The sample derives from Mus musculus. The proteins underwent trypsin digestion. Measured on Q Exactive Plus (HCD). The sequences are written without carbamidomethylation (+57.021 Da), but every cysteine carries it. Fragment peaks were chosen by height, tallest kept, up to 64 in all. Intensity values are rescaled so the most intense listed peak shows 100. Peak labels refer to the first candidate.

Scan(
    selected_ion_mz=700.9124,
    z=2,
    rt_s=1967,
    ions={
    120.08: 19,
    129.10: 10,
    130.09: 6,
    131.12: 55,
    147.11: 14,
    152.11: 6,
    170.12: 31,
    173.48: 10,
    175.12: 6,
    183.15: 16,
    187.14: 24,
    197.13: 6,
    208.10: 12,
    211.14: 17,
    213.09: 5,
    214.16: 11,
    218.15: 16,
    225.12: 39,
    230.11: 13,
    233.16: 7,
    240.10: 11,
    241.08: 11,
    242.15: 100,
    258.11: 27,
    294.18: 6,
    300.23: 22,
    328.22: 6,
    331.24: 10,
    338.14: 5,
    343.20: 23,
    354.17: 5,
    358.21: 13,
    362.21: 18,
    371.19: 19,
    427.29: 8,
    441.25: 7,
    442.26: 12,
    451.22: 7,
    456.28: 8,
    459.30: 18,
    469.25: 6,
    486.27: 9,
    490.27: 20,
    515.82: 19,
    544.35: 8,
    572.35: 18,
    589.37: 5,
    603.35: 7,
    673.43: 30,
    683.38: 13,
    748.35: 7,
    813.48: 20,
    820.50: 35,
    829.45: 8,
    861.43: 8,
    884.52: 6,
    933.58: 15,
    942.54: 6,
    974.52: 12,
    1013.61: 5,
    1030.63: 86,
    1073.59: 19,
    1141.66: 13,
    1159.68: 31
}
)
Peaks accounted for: 147.11 [y1 +K]; 218.15 [y2 +A]; 331.24 [y3 +I]; 459.30 [y4 +Q]; 673.43 [y5 +K[+86.0368]]; 820.50 [y6 +F]; 933.58 [y7 +L]; 1030.63 [y8 +P]; 515.82 [y8^2]; 1159.68 [y9 +E]; 242.15 [b2 +IQ]; 371.19 [b3 +E]; 942.54 [b7]; 129.10 [y1-H2O]; 130.09 [y1-NH3]; 442.26 [y4-NH3]; 1013.61 [y8-NH3]; 1141.66 [y9-H2O]; 225.12 [b2-NH3]; 354.17 [b3-NH3]; 451.22 [b4-NH3]; 214.16 [a2]; 343.20 [a3]; 183.15 [internal PL-CO]; 211.14 [internal PL]; 230.11 [internal QE-CO]; 240.10 [internal QE-H2O]; 258.11 [internal QE]; 358.21 [internal PLF]; 362.21 [internal FK[+86.0368]]; 456.28 [internal K[+86.0368]QI]; 490.27 [internal FK[+86.0368]Q]; 572.35 [internal PLFK[+86.0368]]; 603.35 [internal LFK[+86.0368]Q]; 813.48 [internal PLFK[+86.0368]QI]; 120.08 [Imm-F]
Candidate peptides:
- IQEPLFK[+86.0368]QIAK (confidence 90%)
Modified residues: hydroxyisobutyrylation on K7; Monoisotopic mass: 1399.8075 Da; Share of listed intensity explained: 69%; Bonds covered: 9 of 10; Taxon: Mus musculus; Order not fixed by the main ion series: I1-Q2